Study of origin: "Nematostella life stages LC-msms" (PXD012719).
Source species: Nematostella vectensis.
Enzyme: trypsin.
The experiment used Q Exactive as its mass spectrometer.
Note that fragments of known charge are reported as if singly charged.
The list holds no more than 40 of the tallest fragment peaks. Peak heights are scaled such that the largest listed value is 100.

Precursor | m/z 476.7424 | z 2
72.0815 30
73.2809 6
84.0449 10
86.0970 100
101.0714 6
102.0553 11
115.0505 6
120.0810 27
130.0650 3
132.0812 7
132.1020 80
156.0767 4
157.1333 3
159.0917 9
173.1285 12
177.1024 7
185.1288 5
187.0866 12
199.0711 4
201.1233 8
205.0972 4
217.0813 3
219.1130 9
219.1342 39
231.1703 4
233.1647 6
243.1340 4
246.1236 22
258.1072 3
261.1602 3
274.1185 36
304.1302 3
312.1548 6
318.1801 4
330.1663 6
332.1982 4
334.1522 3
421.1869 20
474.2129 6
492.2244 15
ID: SWFAIESL
Estimated confidence: 98%
Mods: none
Chemical formula: C46H65N9O13
Calculated mass: 951.4702 Da
Precursor error: +0.1 ppm
Cleavages seen: 5 of 7
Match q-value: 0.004
Protein's organism: Nematostella vectensis
Precursor neutral mass: 951.470 Da
Cleavage: one end was not made by the enzyme
Order taken from the database: S1-W2, I5-E6
Annotated peaks: y1 132.1020; y2 219.1342; b2 274.1185; b3 421.1869; b4 492.2244; y2-18 201.1233; y3-18 330.1663; b4-18 474.2129; a2 246.1236; int. AI-28 157.1333; int. AI 185.1288; int. ES-18 199.0711; int. ES 217.0813; int. FA 219.1130; int. IE 243.1340; int. FAI 332.1982; imm(E-18) 84.0449; imm(L/I) 86.0970; imm(E) 102.0553; imm(F) 120.0810; imm(W) 159.0917